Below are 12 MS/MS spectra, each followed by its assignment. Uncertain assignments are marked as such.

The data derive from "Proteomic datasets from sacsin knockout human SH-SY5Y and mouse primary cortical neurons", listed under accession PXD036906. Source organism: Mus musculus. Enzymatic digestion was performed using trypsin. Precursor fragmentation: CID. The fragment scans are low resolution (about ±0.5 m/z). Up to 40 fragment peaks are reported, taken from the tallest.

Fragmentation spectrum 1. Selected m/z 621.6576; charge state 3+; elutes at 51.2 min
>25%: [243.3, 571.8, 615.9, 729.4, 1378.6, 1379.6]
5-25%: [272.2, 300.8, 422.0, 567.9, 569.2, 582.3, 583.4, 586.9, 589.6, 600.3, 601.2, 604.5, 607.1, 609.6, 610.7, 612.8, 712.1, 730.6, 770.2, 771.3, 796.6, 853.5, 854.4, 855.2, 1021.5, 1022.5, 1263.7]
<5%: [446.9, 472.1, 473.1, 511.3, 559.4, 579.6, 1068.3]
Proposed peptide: (tmt)-SQNGLYEIEN(deam)GRPR
Est. probability: 0.98
Peak labels: 243.3: y4^2+ | 272.2: y2 | 300.8: y5^2+ | 422.0: y7^2+ | 511.3: b7^2+ | 582.3: y5-18 | 583.4: y5-18 13C | 600.3: y5 | 615.9: p-18^3+ | 729.4: b5 or y6 | 796.6: b12^2+ | 1021.5: b7 | 1022.5: b7 13C | 1263.7: b9 | 1378.6: b10 | 1379.6: b10 13C

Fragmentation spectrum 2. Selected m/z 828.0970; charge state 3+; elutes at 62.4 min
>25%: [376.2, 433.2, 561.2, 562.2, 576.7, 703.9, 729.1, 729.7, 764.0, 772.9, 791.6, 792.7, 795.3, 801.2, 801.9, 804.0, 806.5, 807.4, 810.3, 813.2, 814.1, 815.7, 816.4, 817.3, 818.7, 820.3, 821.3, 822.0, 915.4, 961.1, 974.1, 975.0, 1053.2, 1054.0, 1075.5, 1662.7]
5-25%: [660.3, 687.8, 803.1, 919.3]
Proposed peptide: (tmt)-VVDGTLC(cam)TPDSTSVC(cam)VQGK(tmt) as its M+1 isotope
Est. probability: 0.99
Peak labels: 376.2: y1 | 433.2: y2 | 561.2: y3 | 562.2: y3 13C | 660.3: y4 | 687.8: b11^2+ | 703.9: y11^2+ | 772.9: b13-18^2+ | 820.3: y5 | 821.3: y5 13C | 822.0: p-18^3+ | 919.3: y6 | 961.1: b16^2+ | 1053.2: b18^2+ | 1075.5: b8

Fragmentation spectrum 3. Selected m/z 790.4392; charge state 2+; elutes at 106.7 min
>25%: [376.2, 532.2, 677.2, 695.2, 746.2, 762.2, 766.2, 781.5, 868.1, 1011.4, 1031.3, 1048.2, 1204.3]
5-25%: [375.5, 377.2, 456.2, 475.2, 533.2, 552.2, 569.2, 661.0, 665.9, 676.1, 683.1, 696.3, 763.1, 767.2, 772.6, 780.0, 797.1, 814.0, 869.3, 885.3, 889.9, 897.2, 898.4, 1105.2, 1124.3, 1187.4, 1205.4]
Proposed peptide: LDNLLNMAYGVK(tmt)
Est. probability: 0.99
Peak labels: 376.2: y1 | 377.2: y1 13C | 456.2: b4 | 475.2: y2 | 532.2: y3 | 533.2: y3 13C | 552.2: b5-17 | 569.2: b5 | 676.1: y10^2+ | 677.2: y4-18 | 683.1: b6 | 695.2: y4 | 696.3: y4 13C | 766.2: y5 | 767.2: y5 13C | 781.5: p-18^2+ | 797.1: b7-17 | 814.0: b7 | 885.3: b8 | 897.2: y6 | 898.4: y6 13C | 1011.4: y7 | 1031.3: b9-17 | 1048.2: b9 | 1105.2: b10 | 1124.3: y8 | 1187.4: b11-17 | 1204.3: b11 | 1205.4: b11 13C

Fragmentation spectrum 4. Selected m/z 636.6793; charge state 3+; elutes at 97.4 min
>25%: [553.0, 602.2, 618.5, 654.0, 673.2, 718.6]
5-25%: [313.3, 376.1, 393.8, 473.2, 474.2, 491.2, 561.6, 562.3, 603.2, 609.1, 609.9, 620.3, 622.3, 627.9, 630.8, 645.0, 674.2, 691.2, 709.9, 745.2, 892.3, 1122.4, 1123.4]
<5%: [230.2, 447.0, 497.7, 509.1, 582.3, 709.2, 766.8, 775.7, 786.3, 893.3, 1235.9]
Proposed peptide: (tmt)-C(cam)LELFTELAED(-h2o)K(tmt)
Est. probability: 0.70
Could also be: (tmt)-C(cam)LELFTELAE(-h2o)DK(tmt) (confidence 0.20)
Peak labels, assuming the first: 376.1: y1 | 393.8: y5^2+ | 473.2: y2 | 474.2: y2 13C | 509.1: y7^2+ | 553.0: b7-18^2+ | 561.6: b7^2+ | 582.3: y8^2+ | 602.2: y3 | 603.2: y3 13C | 609.1: b8-18^2+ | 618.5: b8^2+ | 630.8: p-18^3+ | 645.0: b9-18^2+ | 654.0: b9^2+ | 673.2: y4 | 674.2: y4 13C | 709.2: b10-18^2+ | 718.6: b10^2+ | 745.2: b4 | 766.8: b11^2+ | 786.3: y5 | 892.3: b5 | 893.3: b5 13C | 1122.4: b7 | 1123.4: b7 13C

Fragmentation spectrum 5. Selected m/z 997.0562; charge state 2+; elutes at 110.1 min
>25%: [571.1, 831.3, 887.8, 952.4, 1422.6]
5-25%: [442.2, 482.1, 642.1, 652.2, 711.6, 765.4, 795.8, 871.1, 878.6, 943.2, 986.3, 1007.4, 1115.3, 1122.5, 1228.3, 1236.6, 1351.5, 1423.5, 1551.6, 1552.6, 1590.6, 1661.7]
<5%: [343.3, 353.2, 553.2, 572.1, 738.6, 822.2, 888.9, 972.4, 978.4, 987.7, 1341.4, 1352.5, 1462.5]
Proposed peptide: (tmt)-LVPLLLEDGGDAPAALEA
Est. probability: 0.99
Peak labels: 442.2: b2 | 553.2: y6-18 | 571.1: y6 | 572.1: y6 13C | 642.1: y7 | 652.2: b4 | 765.4: b5 | 871.1: y10 | 878.6: b6 | 986.3: y11 | 987.7: p-18^2+ | 1007.4: b7 | 1115.3: y12 | 1122.5: b8 | 1228.3: y13 | 1236.6: b10 | 1341.4: y14 | 1351.5: b11 | 1352.5: b11 13C | 1422.6: b12 | 1423.5: b12 13C | 1551.6: y16 | 1552.6: y16 13C | 1590.6: b14 | 1661.7: b15

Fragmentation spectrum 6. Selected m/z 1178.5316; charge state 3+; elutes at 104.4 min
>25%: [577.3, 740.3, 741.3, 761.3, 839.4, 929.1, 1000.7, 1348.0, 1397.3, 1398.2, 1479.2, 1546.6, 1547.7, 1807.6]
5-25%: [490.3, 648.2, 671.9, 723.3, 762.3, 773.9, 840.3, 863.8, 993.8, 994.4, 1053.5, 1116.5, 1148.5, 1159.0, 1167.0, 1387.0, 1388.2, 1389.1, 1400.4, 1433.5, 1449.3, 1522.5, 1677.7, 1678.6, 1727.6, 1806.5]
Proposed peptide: (tmt)-EC(cam)ELPAADSC(cam)AIMEGEDNEEDVVYSNK(tmt) as its M+1 isotope
Est. probability: 0.55
Could also be: (tmt)-EC(cam)ELPAADSC(cam)AIMEGEDN(deam)EEDVVYSNK(tmt) (confidence 0.45)
Peak labels, assuming the first: 490.3: y2 | 577.3: y3 | 648.2: b3 | 723.3: y4-17 | 740.3: y4 | 741.3: y4 13C | 761.3: b4 | 762.3: b4 13C | 773.9: b12^2+ | 839.4: y5 | 863.8: y13^2+ | 994.4: y15^2+ | 1053.5: y7 | 1167.0: b19-18^2+ | 1348.0: b22^2+ | 1387.0: y23^2+ | 1397.3: b23^2+ | 1433.5: b11 | 1522.5: b25^2+ or y11-18 | 1546.6: b12 | 1547.7: b12 13C | 1677.7: b13

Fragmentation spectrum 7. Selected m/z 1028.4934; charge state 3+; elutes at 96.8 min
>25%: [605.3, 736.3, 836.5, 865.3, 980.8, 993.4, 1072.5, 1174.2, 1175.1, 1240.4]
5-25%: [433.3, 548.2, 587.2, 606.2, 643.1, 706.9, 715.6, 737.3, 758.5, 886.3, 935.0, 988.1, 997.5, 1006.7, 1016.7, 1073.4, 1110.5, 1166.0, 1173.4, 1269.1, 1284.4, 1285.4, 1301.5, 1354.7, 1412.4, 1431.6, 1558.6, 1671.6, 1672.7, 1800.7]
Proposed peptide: (tmt)-SVNLDQWTQEQIQC(cam)MQEMGN(deam)GK(tmt)
Est. probability: 0.95
Peak labels: 433.3: y2 | 548.2: y3 | 587.2: y4-18 or b8^2+ | 605.3: y4 | 606.2: y4 13C | 643.1: b4 or y9^2+ | 706.9: y10^2+ | 736.3: y5 | 737.3: y5 13C | 758.5: b5 | 836.5: b12^2+ | 865.3: y6 | 886.3: b6 | 980.8: b14^2+ | 993.4: y7 | 997.5: y15-18^2+ | 1006.7: y15^2+ | 1072.5: b7 | 1073.4: b7 13C | 1173.4: b8 | 1240.4: b18^2+ | 1284.4: y9 | 1285.4: y9 13C | 1301.5: b9 | 1354.7: b21^2+ | 1412.4: y10 | 1558.6: b11 | 1671.6: b12 | 1672.7: b12 13C

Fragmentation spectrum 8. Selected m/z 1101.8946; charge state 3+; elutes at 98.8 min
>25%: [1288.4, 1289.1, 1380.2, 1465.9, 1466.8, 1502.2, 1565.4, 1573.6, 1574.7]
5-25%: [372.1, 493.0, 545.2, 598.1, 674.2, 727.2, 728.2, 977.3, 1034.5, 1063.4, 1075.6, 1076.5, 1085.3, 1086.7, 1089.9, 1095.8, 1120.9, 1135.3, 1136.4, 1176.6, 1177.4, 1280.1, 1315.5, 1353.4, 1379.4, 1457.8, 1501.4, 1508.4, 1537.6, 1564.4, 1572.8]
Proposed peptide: (tmt)-AAPEETRPAPGPGSGAYNNTALFEESGLIR as its M+2 isotope
Est. probability: 0.85
Could also be: something else (confidence 0.15)
Peak labels: 372.1: b2 | 493.0: b7^2+ | 545.2: y5 | 598.1: b4 | 674.2: y6 | 727.2: b5 | 728.2: b5 13C | 977.3: b18^2+ | 1034.5: b19^2+ | 1063.4: y9 | 1075.6: y21^2+ or b20-18^2+ | 1176.6: b22^2+ | 1288.4: y25^2+ | 1379.4: b25^2+ | 1465.9: y28^2+ | 1501.4: y29^2+ | 1564.4: b29^2+

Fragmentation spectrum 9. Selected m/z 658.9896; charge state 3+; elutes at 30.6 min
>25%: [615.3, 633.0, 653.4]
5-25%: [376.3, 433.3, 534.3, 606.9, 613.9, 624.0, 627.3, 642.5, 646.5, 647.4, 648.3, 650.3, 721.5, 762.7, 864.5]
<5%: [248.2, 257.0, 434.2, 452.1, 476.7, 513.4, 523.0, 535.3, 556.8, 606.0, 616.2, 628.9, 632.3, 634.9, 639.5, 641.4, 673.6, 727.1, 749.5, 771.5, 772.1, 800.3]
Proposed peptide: (tmt)-C(cam)N(-nh3)GHASLC(cam)NTNTGK(tmt)
Est. probability: 0.65
Could also be: something else (confidence 0.35)
Peak labels: 376.3: y1 | 433.3: y2 | 434.2: y2 13C | 476.7: b7^2+ | 534.3: y3 | 535.3: y3 13C | 556.8: b8^2+ | 613.9: b9^2+ | 653.4: p-18^3+ | 721.5: b11^2+ | 749.5: y5

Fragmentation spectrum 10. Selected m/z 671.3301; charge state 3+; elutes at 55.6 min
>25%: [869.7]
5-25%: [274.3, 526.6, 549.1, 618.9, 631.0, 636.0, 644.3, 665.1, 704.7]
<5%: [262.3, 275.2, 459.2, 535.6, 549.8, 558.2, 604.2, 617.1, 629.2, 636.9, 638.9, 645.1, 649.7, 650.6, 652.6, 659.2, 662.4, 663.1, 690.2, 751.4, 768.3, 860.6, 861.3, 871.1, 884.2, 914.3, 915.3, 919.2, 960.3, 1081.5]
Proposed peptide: (tmt)-EVTGQTDHYFSQDVR as its M+1 isotope
Est. probability: 0.85
Could also be: something else (confidence 0.15)
Peak labels: 274.3: y2 | 604.2: y5 | 631.0: b9^2+ | 665.1: p-18^3+ | 704.7: b10^2+ | 751.4: y6 | 869.7: b13^2+ | 914.3: y7 | 915.3: y7 13C | 919.2: b14^2+

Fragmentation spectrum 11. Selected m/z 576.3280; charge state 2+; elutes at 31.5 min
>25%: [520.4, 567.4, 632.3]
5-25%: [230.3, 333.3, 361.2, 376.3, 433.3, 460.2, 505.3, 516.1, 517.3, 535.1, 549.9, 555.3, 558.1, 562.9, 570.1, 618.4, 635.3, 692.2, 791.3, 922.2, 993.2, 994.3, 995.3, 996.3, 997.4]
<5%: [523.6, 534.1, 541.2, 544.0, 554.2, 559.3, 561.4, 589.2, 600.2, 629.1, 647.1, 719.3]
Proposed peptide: (tmt)-MVGN(deam)SGK(tmt)
Est. probability: 0.99
Peak labels: 333.3: a1 | 361.2: b1 | 376.3: y1 | 433.3: y2 | 460.2: b2 | 520.4: y3 | 567.4: p-18^2+ | 618.4: y4-17 | 632.3: b4 | 635.3: y4 | 692.2: y5 | 719.3: b5 | 791.3: y6

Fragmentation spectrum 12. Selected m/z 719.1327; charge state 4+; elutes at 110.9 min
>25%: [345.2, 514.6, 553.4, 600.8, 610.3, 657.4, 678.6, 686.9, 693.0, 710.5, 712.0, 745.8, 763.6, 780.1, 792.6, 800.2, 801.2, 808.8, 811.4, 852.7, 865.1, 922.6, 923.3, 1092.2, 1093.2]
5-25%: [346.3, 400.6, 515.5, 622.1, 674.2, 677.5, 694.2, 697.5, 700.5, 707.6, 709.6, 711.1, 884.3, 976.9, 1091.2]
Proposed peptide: (tmt)-LNNDENVDGLLVQLPLPEHIDER as its M+2 isotope
Est. probability: 0.75
Could also be: something else (confidence 0.25)
Peak labels: 553.4: b3-18 or y9^2+ | 674.2: y11^2+ | 763.6: b12^2+ | 780.1: y13^2+ | 865.1: y15^2+ | 884.3: b14^2+ | 922.6: y16^2+